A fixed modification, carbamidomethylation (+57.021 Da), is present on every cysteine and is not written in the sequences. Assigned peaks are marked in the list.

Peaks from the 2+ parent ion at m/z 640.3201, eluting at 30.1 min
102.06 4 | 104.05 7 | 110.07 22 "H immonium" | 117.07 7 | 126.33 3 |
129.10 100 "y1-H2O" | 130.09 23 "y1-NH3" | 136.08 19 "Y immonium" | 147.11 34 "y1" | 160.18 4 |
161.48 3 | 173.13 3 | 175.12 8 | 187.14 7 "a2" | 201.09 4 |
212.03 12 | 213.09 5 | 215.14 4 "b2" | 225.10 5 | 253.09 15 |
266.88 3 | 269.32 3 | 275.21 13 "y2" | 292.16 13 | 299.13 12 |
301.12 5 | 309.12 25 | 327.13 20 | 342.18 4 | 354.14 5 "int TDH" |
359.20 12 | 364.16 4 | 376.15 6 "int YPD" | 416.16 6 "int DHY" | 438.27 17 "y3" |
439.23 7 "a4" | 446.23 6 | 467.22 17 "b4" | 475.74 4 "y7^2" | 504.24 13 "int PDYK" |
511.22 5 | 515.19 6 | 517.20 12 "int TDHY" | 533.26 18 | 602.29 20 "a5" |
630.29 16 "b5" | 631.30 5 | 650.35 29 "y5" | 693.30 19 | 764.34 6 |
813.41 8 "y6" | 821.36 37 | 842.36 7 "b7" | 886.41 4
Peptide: ITDHYPDYKK
Estimated confidence: possible, 50%
Close rivals: LTDHYPDYKK (possible, 50%)
The I/L forms fit the peaks equally well.
Neutral mass: 1278.626 Da

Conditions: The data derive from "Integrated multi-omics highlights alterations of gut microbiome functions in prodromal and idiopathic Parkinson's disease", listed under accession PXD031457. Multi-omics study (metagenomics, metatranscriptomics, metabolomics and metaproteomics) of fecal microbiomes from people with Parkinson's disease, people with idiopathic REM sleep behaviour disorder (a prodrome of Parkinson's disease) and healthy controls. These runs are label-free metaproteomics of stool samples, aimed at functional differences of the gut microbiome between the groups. Sample details: organism: human gut metagenome; material: feces. Protease for the digest: trypsin. Acquired on Q Exactive HF.